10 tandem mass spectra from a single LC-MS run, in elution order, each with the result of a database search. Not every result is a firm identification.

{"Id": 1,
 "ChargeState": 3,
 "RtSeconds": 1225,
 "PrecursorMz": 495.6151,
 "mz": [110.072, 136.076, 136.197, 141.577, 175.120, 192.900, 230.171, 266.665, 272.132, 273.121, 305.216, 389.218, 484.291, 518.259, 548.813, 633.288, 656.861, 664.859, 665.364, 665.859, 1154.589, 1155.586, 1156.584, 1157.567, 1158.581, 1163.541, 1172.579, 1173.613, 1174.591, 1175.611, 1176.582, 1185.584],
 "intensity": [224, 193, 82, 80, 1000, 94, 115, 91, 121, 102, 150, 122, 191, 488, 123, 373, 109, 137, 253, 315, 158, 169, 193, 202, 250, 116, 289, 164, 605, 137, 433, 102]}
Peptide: [+304.2071]-K[+304.2071]DDEVDR (80%)
Assigned peaks:
175.12,y1
389.22,y3
518.26,y4
633.29,y5
484.29,b3^2
548.81,b4^2
273.12,y2-NH3
305.22,whole tag

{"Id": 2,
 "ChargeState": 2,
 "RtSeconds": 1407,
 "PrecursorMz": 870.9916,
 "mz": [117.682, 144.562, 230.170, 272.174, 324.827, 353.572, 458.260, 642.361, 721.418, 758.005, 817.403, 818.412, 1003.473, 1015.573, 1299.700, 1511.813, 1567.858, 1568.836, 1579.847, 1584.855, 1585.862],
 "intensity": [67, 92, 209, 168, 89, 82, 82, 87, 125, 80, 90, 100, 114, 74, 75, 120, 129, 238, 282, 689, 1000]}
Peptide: no peptide assigned

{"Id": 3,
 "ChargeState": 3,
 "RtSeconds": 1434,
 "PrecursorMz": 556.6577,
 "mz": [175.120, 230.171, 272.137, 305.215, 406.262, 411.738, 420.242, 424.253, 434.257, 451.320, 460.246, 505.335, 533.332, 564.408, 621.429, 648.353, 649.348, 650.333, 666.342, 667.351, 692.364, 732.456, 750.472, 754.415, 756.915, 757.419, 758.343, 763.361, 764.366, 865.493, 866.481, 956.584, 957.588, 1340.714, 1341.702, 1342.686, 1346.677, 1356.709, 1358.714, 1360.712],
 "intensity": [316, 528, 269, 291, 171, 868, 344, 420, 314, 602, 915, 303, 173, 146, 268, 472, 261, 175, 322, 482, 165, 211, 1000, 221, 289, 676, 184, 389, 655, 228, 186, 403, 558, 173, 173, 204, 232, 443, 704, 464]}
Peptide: [+304.2071]-EVDRNEGLK[+304.2071] (90%)
Formula: C59[13C]14H124N16[15N]4O23; Error: +0.8 ppm; Explained intensity: 29%
Assigned peaks:
451.32,y1
564.41,y2
621.43,y3
750.47,y4
434.26,b1
533.33,b2
648.35,b3
732.46,y4-H2O
424.25,y5-NH3^2
406.26,a1
505.34,a2
305.22,whole tag

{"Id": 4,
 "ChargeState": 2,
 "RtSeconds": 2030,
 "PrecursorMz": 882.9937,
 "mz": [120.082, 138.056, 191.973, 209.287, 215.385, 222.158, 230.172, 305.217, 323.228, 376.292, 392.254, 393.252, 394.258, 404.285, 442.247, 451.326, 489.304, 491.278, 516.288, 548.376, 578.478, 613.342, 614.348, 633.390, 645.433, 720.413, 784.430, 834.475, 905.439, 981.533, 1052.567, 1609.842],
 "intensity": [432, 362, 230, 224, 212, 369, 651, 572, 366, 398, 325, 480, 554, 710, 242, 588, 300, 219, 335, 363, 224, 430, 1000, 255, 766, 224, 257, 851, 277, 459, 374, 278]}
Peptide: none found

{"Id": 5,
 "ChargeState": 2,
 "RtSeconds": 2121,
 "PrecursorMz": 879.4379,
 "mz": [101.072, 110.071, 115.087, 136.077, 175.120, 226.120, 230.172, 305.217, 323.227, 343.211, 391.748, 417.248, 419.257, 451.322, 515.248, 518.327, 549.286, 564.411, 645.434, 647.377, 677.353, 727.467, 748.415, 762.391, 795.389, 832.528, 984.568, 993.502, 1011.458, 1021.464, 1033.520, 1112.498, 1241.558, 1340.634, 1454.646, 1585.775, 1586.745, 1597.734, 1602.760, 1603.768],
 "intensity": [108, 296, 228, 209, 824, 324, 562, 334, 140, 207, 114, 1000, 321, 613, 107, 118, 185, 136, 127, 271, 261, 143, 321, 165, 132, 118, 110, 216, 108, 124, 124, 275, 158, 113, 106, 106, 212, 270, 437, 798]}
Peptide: no peptide assigned
Some peaks fit a peptide that may have been co-isolated: [+304.2071]-NVETMNYADIER (2+), giving y1 175.12, y3 417.25, b2 518.33, b4 748.42, b6 993.50, y8 1011.46, y9 1112.50

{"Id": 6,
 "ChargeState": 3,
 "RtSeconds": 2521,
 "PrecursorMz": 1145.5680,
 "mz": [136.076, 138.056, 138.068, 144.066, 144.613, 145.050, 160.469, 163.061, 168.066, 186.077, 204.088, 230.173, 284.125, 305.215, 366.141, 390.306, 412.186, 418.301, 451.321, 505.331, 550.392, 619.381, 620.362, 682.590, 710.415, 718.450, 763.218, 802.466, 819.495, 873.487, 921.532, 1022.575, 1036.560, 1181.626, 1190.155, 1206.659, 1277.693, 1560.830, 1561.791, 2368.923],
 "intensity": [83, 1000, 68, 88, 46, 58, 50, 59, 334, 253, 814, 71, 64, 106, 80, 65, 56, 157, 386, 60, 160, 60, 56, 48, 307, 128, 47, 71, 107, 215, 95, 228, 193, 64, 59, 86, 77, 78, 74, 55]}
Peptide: unknown

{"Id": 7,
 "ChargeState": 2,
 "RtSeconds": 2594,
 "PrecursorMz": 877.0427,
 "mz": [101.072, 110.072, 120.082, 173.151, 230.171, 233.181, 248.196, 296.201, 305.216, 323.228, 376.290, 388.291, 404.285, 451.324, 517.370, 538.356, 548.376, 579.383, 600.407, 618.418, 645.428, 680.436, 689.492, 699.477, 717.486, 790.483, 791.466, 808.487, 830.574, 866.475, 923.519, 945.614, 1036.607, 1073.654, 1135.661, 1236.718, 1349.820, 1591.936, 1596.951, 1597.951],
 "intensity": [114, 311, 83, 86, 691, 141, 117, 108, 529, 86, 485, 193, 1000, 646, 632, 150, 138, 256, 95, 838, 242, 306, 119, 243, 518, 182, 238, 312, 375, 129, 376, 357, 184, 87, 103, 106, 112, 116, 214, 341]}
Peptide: [+304.2071]-VLTVGDRTGVK[+304.2071] (40%)
Assigned peaks:
451.32,y1
1036.61,y7
1236.72,y9
1349.82,y10
404.29,b1
517.37,b2
618.42,b3
717.49,b4
600.41,b3-H2O
699.48,b4-H2O
376.29,a1
689.49,a4
305.22,whole tag

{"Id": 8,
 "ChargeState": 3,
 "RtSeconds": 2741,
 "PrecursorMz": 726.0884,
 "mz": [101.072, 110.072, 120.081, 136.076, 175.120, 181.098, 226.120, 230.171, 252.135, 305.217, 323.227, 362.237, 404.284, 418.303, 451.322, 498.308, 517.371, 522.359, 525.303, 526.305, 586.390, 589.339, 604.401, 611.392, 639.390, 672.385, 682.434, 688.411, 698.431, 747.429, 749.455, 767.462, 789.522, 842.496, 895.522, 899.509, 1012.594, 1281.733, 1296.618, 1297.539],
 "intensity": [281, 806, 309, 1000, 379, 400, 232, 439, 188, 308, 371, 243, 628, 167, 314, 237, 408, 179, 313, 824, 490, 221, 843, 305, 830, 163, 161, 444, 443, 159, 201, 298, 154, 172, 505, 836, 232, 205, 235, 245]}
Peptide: [+304.2071]-HFVPQMPFVPAVAK[+304.2071] (30%)
Assigned peaks:
451.32,y1
522.36,y2
789.52,y5
589.34,b2
688.41,b3
604.40,y3-NH3
767.46,b4-H2O
895.52,b5-H2O
101.07,Imm-Q
110.07,Imm-H
120.08,Imm-F
305.22,whole tag

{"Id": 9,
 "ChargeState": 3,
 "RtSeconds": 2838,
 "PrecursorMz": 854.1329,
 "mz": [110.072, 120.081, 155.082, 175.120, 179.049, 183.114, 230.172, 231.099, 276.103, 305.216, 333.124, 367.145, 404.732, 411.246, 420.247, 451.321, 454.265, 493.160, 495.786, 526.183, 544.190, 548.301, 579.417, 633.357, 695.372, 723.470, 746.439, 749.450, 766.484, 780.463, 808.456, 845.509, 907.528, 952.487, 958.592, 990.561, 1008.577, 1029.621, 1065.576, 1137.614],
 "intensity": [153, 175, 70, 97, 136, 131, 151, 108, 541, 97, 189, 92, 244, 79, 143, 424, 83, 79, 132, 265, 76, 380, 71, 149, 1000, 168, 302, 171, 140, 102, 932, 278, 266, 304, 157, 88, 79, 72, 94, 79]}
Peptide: unassigned

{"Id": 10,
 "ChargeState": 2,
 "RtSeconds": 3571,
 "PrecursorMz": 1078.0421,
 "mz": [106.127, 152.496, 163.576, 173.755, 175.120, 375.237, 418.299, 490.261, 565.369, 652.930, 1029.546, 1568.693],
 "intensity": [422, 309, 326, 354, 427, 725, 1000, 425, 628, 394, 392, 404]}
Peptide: no reliable match

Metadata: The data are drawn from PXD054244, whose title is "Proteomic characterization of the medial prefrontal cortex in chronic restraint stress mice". The sample was obtained from Mus musculus. Protease: trypsin. The mass spectrometer used for acquisition was Orbitrap Fusion Lumos.